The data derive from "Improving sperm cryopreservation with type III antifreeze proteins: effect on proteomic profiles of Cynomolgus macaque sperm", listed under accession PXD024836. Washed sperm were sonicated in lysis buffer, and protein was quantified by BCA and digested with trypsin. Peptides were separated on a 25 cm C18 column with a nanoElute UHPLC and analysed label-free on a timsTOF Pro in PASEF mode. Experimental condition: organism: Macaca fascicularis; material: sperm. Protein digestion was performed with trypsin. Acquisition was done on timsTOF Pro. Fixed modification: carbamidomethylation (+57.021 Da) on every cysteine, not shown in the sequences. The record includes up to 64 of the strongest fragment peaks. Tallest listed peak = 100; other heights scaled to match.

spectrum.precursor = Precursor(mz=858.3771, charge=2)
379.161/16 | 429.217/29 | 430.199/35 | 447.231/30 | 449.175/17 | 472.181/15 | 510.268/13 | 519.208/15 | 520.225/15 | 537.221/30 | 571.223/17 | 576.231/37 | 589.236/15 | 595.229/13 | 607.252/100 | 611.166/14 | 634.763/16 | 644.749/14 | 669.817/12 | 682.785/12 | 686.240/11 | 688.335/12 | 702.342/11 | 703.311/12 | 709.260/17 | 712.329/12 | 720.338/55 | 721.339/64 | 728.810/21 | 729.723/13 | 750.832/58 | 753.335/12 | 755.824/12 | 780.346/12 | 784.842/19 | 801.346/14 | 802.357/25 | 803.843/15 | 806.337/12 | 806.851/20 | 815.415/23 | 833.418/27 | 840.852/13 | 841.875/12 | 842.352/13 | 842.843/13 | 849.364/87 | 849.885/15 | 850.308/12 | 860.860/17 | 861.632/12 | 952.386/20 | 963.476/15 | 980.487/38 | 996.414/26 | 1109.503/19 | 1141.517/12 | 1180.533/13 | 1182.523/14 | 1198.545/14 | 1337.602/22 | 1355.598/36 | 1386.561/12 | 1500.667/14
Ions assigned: 447.23 [y4]; 607.25 [y5]; 720.34 [y6]; 833.42 [y7]; 980.49 [y8]; 1337.60 [y12]; 1500.67 [y13]; 750.83 [y13(2+)]; 801.35 [y14(2+)]; 379.16 [b3]; 519.21 [b5]; 576.23 [b6]; 996.41 [b9]; 1109.50 [b10]; 429.22 [y4-H2O]; 430.20 [y4-NH3]; 589.24 [y5-H2O]; 702.34 [y6-H2O]; 703.31 [y6-NH3]; 815.42 [y7-H2O]; 963.48 [y8-NH3]; 1180.53 [y10-NH3]; 849.36 [parent-H2O(2+)]; 849.89 [parent-NH3(2+)]
Match: NTYGT(-h2o)GCFLLCNTGR (favoured, 65%); alternatively NT(-h2o)YGTGCFLLCNTGR (outside chance, 10%)